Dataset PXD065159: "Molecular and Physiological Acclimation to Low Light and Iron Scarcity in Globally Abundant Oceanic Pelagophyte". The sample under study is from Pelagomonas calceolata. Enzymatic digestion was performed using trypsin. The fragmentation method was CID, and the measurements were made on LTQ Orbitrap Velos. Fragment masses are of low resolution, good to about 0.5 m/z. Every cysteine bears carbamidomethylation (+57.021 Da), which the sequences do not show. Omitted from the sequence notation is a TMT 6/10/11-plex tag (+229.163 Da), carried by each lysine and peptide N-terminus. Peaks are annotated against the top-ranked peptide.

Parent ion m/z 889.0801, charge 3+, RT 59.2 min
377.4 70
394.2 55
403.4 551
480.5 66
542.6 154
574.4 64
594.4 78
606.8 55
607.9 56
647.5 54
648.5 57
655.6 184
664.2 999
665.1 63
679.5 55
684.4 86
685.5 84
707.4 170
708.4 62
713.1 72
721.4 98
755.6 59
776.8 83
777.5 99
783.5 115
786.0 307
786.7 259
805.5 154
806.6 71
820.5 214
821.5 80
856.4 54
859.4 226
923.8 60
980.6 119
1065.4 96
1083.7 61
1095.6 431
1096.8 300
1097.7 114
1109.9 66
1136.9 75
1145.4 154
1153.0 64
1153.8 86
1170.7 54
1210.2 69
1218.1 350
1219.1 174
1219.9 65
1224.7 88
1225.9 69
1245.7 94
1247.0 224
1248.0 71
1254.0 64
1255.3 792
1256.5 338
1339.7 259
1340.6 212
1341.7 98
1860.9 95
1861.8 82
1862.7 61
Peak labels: 377.4 b1, 403.4 y5++, 542.6 y7++, 594.4 b3, 606.8 y8++, 664.2 y9++, 679.5 a4, 707.4 b4, 708.4 b4 13C, 721.4 y10++, 786.0 y11++, 805.5 y5, 806.6 y5 13C, 820.5 b5, 821.5 b5 13C, 923.8 y13++, 980.6 b6, 1065.4 y16++, 1083.7 y7, 1095.6 b7, 1096.8 b7 13C, 1109.9 b14++, 1145.4 y17++, 1153.0 b15++, 1224.7 b8, 1339.7 b9, 1340.6 b9 13C, 1860.9 b13, 1861.8 b13 13C
Candidate sequences: {"FCGLLCDEDNEYDKSEGR": "very strong"}
Chemical formula: C106[13C]8H175N27[15N]2O40S2
Precursor error: -0.6 ppm
Share of listed intensity explained: 53%
Bond coverage: 14 of 17
Protein: Flavodoxin-like domain-containing protein (PECAL_2P09100, A0A8J2WVX7)
Position in protein: 170-187
Observed mass: 2664.218 Da